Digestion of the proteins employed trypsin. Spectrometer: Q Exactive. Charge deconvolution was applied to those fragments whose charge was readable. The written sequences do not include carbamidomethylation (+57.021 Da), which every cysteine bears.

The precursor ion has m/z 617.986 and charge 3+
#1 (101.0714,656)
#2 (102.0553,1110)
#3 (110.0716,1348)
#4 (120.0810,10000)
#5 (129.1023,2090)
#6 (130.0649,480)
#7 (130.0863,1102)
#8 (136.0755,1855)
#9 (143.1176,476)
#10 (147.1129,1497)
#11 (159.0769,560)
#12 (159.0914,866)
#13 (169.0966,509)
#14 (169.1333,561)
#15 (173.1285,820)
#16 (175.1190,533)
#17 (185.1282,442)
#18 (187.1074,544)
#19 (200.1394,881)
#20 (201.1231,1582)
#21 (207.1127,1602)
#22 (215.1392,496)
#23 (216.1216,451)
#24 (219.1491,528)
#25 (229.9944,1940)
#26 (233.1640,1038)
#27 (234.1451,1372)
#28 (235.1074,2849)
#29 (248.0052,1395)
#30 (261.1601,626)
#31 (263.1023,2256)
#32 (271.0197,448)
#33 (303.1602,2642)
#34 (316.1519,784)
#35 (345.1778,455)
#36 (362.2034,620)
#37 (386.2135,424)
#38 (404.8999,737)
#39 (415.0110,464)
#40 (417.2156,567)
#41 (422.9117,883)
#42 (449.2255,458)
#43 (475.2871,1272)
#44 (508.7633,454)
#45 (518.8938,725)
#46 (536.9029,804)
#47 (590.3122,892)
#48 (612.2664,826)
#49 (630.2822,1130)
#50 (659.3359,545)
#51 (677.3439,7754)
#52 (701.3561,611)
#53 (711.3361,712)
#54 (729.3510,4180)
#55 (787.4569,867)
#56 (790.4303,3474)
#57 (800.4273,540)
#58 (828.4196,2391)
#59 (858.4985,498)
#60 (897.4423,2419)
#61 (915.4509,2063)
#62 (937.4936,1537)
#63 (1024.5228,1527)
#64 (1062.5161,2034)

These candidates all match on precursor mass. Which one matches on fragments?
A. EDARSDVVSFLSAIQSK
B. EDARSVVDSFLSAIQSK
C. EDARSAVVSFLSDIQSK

The answer is C, EDARSAVVSFLSDIQSK.

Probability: 0.99
Identified fragments: 101.07 is immonium Q; 102.06 is a1; 120.08 is immonium F; 129.10 is y1-H2O; 130.09 is y1-NH3; 147.11 is y1; 159.08 is int SA; 169.10 is int VS-H2O; 173.13 is int LS-CO; 187.11 is int VS; 201.12 is int LS; 207.11 is int SF-CO; 233.16 is int FL-CO; 234.15 is y2; 235.11 is int SF; 261.16 is int FL; 316.15 is int LSD; 345.18 is y3-NH3; 362.20 is y3; 386.21 is int ARSA; 449.23 is b9-H2O 2+; 475.29 is y4; 590.31 is y5; 612.27 is b6-H2O; 630.28 is b6; 659.34 is y6-H2O; 677.34 is y6; 701.36 is a7; 711.34 is b7-H2O; 729.35 is b7; 790.43 is y7; 800.43 is a8; 828.42 is b8; 897.44 is b9-H2O; 915.45 is b9; 937.49 is y8; 1024.52 is y9; 1062.52 is b10